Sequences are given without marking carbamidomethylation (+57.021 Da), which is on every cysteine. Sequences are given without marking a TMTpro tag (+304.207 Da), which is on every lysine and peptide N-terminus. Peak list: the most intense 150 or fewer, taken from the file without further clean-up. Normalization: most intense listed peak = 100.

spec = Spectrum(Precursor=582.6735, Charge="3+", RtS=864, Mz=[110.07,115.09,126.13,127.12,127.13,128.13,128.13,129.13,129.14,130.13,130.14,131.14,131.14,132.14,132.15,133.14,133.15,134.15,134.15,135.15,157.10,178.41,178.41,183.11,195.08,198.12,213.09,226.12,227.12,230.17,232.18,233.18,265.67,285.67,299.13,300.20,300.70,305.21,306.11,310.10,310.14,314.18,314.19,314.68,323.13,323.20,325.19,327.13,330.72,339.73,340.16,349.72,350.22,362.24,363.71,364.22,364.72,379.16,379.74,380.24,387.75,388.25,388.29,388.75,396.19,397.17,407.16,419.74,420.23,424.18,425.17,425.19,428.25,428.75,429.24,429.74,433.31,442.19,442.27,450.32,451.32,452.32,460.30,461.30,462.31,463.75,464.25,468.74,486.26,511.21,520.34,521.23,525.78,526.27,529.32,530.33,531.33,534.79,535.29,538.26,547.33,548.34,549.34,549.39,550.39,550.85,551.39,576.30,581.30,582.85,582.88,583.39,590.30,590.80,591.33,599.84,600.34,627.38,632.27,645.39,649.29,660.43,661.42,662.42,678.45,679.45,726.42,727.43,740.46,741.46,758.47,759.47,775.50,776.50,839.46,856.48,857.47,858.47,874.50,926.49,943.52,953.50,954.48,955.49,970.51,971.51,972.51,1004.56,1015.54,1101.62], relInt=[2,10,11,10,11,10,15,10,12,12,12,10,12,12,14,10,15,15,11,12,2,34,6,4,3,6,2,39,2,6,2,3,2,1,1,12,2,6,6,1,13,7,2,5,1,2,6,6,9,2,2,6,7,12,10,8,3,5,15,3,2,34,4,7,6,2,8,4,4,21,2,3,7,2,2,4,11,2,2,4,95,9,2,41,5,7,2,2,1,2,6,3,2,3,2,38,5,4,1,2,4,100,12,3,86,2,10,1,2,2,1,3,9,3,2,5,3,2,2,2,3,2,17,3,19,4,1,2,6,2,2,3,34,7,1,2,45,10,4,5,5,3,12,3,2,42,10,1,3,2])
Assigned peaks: 126.13 is tag reporter, 127.12 is tag reporter, 127.13 is tag reporter, 128.13 is tag reporter, 128.13 is tag reporter, 129.13 is tag reporter, 129.14 is tag reporter, 130.13 is tag reporter, 130.14 is tag reporter, 131.14 is tag reporter, 131.14 is tag reporter, 132.14 is tag reporter, 132.15 is tag reporter, 133.14 is tag reporter, 133.15 is tag reporter, 134.15 is tag reporter, 134.15 is tag reporter, 135.15 is tag reporter, 198.12 is int. PQ-CO, 213.09 is int. PD, 226.12 is int. PQ, 227.12 is int. PQ M+1, 305.21 is whole tag, 310.14 is int. PPD, 325.19 is int. PQV, 327.13 is int. PDN, 339.73 is y3++, 340.16 is int. NPQ, 362.24 is b1+, 379.74 is y4-NH3++, 380.24 is y4-NH3++ M+1, 388.25 is y4++, 388.75 is y4++ M+1, 397.17 is int. SPPD, 424.18 is int. PPDN, 425.19 is int. PPDN M+1, 433.31 is a2+, 451.32 is y1+, 452.32 is y1+ M+1, 461.30 is b2+, 462.31 is b2+ M+1, 520.34 is a3+, 521.23 is int. PPDNP, 530.33 is b3-H2O+, 531.33 is b3-H2O+ M+1, 548.34 is b3+, 549.34 is b3+ M+1, 550.39 is y2+, 551.39 is y2+ M+1, 591.33 is y8-NH3++, 599.84 is y8++, 600.34 is y8++ M+1, 627.38 is b4-H2O+, 645.39 is b4+, 649.29 is int. PPDNPQ, 660.43 is y3-H2O+, 661.42 is y3-NH3+, 662.42 is y3-NH3+ M+1, 678.45 is y3+, 679.45 is y3+ M+1, 758.47 is y4-NH3+, 775.50 is y4+, 776.50 is y4+ M+1, 839.46 is b6-H2O+, 857.47 is b6+, 858.47 is b6+ M+1, 943.52 is a7+, 953.50 is b7-H2O+, 954.48 is b7-NH3+, 955.49 is b7-NH3+ M+1, 971.51 is b7+, 972.51 is b7+ M+1, 1004.56 is y6+, 1101.62 is y7+
Possible peptides:
1) GVSPPDNPQVK	0.99
Modified residues: only the fixed ones
Formula: C65[13C]14H130N16[15N]4O23
Monoisotopic mass: 1744.9969 Da
Explained intensity: 77%
Cleavages seen: 10 of 10
Species: Homo sapiens
Observed mass: 1744.999 Da
Peptide ends: one end was not made by the enzyme

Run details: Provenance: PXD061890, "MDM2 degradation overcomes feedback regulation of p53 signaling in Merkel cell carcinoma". Material from Homo sapiens was analysed. Digest: trypsin. MS/MS on Orbitrap Fusion Lumos, fragmentation by HCD.